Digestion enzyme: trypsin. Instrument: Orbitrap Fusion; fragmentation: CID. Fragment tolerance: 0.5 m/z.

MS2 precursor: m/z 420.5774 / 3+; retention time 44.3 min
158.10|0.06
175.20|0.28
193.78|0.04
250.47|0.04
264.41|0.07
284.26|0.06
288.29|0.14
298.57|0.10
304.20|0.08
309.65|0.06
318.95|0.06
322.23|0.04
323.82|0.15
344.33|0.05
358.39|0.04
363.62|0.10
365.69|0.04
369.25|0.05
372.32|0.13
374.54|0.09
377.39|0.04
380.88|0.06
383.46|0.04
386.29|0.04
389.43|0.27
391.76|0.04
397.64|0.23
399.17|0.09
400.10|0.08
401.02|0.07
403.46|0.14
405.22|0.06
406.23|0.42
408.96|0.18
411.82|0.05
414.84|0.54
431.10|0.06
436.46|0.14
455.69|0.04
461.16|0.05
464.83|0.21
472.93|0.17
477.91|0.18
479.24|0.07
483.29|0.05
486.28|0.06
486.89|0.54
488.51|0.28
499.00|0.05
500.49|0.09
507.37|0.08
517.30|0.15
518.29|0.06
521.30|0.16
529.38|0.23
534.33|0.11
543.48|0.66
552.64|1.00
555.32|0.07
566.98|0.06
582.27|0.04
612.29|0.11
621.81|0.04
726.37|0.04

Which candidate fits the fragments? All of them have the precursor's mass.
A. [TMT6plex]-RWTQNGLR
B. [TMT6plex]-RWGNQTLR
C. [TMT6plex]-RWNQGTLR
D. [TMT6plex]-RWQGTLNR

Final answer: B, [TMT6plex]-RWGNQTLR. Matching the b and y ions to the spectrum gives 8 for A, 11 for B, 9 for C and 6 for D.

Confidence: 0.99
Fragment assignments:
y1 175.20
y2 288.29
y3 389.43
y4 517.30
b1 386.29
b5²⁺ 436.46
b6²⁺ 486.89
b7²⁺ 543.48
b6-H2O²⁺ 477.91
b7-H2O²⁺ 534.33
a1 358.39
b4²⁺ or y3-NH3 372.32
p-H2O³⁺ 414.84
y4 M+1 518.29